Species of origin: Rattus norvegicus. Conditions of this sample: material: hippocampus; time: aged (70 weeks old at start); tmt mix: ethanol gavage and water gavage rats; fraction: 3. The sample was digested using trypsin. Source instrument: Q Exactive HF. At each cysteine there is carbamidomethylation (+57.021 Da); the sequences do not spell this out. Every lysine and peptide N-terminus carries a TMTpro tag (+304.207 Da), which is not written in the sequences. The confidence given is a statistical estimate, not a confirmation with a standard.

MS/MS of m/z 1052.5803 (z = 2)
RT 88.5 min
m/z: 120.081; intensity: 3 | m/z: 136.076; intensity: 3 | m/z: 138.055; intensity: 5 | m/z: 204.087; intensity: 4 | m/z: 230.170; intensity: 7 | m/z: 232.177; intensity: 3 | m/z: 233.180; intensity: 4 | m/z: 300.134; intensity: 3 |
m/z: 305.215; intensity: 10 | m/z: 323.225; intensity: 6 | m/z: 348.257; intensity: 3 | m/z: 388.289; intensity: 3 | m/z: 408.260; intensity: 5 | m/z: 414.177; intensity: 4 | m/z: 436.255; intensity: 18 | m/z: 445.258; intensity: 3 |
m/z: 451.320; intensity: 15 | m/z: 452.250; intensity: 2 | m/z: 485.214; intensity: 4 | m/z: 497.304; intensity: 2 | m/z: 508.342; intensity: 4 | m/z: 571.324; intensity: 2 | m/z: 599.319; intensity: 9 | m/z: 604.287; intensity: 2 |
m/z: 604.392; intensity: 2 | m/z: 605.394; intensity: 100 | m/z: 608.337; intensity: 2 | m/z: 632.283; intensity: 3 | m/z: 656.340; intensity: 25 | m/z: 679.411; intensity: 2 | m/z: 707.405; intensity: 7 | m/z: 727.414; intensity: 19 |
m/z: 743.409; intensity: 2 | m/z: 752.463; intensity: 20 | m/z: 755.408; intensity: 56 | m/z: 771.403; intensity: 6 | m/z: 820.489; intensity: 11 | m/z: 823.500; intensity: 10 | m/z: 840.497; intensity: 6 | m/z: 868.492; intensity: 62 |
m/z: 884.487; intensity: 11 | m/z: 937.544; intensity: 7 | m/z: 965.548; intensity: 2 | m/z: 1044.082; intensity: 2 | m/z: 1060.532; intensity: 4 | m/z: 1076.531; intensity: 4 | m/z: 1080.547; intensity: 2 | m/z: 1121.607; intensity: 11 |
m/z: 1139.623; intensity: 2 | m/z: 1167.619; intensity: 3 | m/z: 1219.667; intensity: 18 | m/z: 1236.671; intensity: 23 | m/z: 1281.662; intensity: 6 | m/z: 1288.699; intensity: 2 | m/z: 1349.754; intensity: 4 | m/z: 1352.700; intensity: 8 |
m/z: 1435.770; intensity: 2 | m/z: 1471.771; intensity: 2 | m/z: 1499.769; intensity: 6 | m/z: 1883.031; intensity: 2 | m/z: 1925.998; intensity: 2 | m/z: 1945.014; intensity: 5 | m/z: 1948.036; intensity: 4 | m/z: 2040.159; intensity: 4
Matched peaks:
- 451.320: y1+
- 508.342: y2+
- 605.394: y3+
- 752.463: y4+
- 823.500: y5+
- 937.544: y6+
- 1139.623: y7+
- 1236.671: y8+
- 1349.754: y9+
- 436.255: b1+
- 599.319: b2+
- 656.340: b3+
- 755.408: b4+
- 868.492: b5+
- 965.548: b6+
- 1167.619: b7+
- 1281.662: b8+
- 1352.700: b9+
- 1499.769: b10+
- 408.260: a1+
- 571.324: a2+
- 727.414: a4+
- 840.497: a5+
- 1471.771: a10+
- 300.134: internal PW[+15.9949]
- 414.177: internal PW[+15.9949]N
- 485.214: internal PW[+15.9949]NA
- 632.283: internal PW[+15.9949]NAF
- 120.081: F immonium
- 136.076: Y immonium
- 305.215: cleaved tag
Proposed sequence: MYGVLPW[+15.9949]NAFPGK
Match probability: 0.99
Chemical formula: C88[13C]14H152N18[15N]4O23S | Cleavages seen: 12 of 12 | Observed mass: 2103.146 Da